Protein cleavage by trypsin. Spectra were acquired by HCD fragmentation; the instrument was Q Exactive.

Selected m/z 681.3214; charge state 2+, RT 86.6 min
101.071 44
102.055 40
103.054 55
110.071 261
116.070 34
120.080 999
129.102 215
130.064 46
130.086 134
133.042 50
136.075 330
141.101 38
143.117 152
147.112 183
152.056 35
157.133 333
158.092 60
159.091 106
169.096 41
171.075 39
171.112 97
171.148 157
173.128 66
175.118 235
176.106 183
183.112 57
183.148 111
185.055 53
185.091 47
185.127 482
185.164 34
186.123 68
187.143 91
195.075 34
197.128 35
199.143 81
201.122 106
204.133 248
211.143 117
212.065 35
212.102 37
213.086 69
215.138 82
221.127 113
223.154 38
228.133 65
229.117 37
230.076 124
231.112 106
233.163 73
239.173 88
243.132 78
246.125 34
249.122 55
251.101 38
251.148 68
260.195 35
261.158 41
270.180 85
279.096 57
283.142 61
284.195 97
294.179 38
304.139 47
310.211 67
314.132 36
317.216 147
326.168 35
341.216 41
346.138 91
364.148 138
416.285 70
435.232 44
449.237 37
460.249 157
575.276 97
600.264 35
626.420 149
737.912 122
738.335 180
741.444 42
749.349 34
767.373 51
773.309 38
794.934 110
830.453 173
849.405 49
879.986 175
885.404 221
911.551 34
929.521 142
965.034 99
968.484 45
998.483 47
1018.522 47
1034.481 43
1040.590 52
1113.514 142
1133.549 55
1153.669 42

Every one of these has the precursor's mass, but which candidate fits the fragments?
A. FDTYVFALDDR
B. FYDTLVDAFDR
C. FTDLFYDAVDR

C. How many b and y ions does each candidate match? 3 for A, 1 for B and 9 for C.

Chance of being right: 99%
Peaks accounted for:
mz,ion
175.118,y1
460.249,y4
575.276,y5
738.335,y6
885.404,y7
998.483,y8
1113.514,y9
249.122,b2
364.148,b3
158.092,y1-NH3
231.112,b2-H2O
346.138,b3-H2O
221.127,a2
120.080,immonium F
136.075,immonium Y
Likely interfering peptide: IAVVANPSHLEAVDPIVLGK, charge 3, m/z 681.39; its peaks: y1 147.112, b2 185.127, y2 204.133, b3 284.195, y3 317.216, y4 416.285, y6 626.420, y7 741.444, y9 911.551, y10 1040.590, y11 1153.669